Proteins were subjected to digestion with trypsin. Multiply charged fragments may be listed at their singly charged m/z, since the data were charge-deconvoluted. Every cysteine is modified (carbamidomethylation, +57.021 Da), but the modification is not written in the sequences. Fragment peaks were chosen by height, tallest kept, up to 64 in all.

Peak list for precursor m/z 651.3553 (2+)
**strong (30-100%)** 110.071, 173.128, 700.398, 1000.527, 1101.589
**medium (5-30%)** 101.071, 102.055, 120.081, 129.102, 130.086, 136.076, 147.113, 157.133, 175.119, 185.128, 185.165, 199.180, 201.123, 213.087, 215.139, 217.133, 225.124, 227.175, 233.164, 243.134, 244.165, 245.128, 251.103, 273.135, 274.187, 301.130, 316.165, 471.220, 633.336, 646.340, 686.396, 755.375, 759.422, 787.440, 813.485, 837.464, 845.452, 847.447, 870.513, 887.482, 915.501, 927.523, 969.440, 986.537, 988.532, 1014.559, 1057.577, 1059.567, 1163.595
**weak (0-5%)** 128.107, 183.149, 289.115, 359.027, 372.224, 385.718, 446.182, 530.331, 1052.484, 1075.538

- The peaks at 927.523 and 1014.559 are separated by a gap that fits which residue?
  It works out to 87.036, which fits serine (S) (residue mass 87.032).

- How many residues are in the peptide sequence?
  It contains 13 residues.

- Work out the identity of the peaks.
  * 175.119 = y1 +R
* 274.187 = y2 +V
* 700.398 = y6
* 813.485 = y7 +L
* 927.523 = y9 +GG
* 1014.559 = y10 +S
* 1101.589 = y11 +S
* 201.123 = b2 +SI
* 471.220 = b6-H2O
* 173.128 = a2
* 289.115 = SSGG internal
* 102.055 = imm(E)

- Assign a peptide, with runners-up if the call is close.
  SISSGGLPTVEVR
ID confidence: confident

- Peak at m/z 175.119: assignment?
  The signal at m/z 175.119 is annotated y1: the last residue (R), charge 1+.